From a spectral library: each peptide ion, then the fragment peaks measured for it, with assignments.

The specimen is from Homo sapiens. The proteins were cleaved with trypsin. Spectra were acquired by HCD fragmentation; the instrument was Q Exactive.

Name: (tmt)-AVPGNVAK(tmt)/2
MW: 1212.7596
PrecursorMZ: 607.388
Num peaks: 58
136.076 1
155.081 3 internal PG
173.149 4
175.119 1
175.156 1
186.153 2
188.160 4
225.043 3
230.170 56 whole tag
230.182 1
239.095 3
248.181 3
269.124 8 internal PGN
273.212 28 a1
299.061 1
300.204 4
300.223 1
301.207 100 b1
340.198 7
368.193 7 internal VPGN
372.281 32 a2
376.276 28 y1
394.208 1
399.274 1
400.276 63 b2
400.303 1
407.753 1 y6^2
411.234 1
422.203 2
439.230 3 internal PGNVA
447.313 28 y2
546.380 8 y3
554.349 1 b4
585.334 1
598.876 3 precursor-NH3^2
640.397 2 a5
643.400 1 y4-NH3
656.373 3
657.373 5
659.383 3
660.376 6
660.427 6 y4
668.393 8 b5
717.446 7 y5
739.466 3 a6
767.461 7 b6
796.482 2
797.473 3 y6-NH3
813.493 3
814.498 87 y6
838.501 5 b7
913.570 10 y7
984.604 4
1042.623 1
1055.642 8
1056.643 11
1058.648 10
1059.651 14
How sure: 99%

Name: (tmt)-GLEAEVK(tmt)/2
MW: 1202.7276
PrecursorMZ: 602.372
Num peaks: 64
120.081 2
136.076 12
155.126 2
158.092 2
173.150 5
175.119 11
175.157 2
176.159 6
186.153 6
188.160 7
211.020 2
215.139 2
230.153 2
230.170 100 whole tag
248.181 34
259.196 6 a1
271.177 2
287.191 22 b1
288.203 2
312.177 2
313.243 2
315.259 2
365.239 5
372.280 13 a2
376.276 44 y1
400.276 18 b2
470.189 7
473.328 3
475.345 27 y2
489.359 2
498.185 2
501.323 8 a3
515.302 2
529.318 31 b3
545.286 2
559.357 9
572.360 6 a4
585.337 4
588.318 2
593.367 5 precursor-H2O^2
600.356 20 b4
604.387 12 y3
675.425 21 y4
701.406 10 a5
707.374 2
715.386 2
719.422 7
729.398 51 b5
800.472 7 a6
804.467 15 y5
828.465 18 b6
846.478 7
864.407 2
917.551 5 y6
974.572 14
1028.591 2
1029.595 5
1031.598 8
1045.606 20
1046.609 48
1048.624 32
1049.506 2
1049.618 55
1085.757 2
How sure: 99%

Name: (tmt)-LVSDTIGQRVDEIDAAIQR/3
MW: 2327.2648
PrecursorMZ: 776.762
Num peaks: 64
136.076 6
158.093 7 y1-NH3
173.150 5
175.119 38 y1
176.160 6
186.153 5
188.160 9
229.167 5
230.170 100 whole tag
248.181 7
268.141 7
269.125 7
286.151 12 y2-NH3
303.178 7 y2
315.260 39 a1
316.130 7
332.125 6
343.255 77 b1
376.277 11
387.200 6
417.178 6
428.345 9
442.322 10 b2
456.339 52
527.413 7
555.407 53
558.337 47 y5
605.269 27
626.481 5
644.384 27 b4
654.476 47
673.364 7 y6
702.323 7
707.402 13 b11^2
718.318 6
719.348 5
735.342 7
745.430 18 b5
771.920 8 b12^2
786.445 7 y7
817.540 11
833.536 18
842.953 19 y15^2
858.514 8 b6
881.386 6
885.977 27 b14^2
898.406 17
915.481 14
921.497 12 b15^2
957.011 6 b16^2
957.516 8 b16^2 13C
997.476 20
1030.520 9 y9
1086.074 11
1096.544 24
1127.571 5
1129.586 10 y10
1148.660 4
1209.628 34
1322.703 10
1393.750 30
1394.748 43
1453.743 5 y13-NH3
1616.827 4
How sure: 99%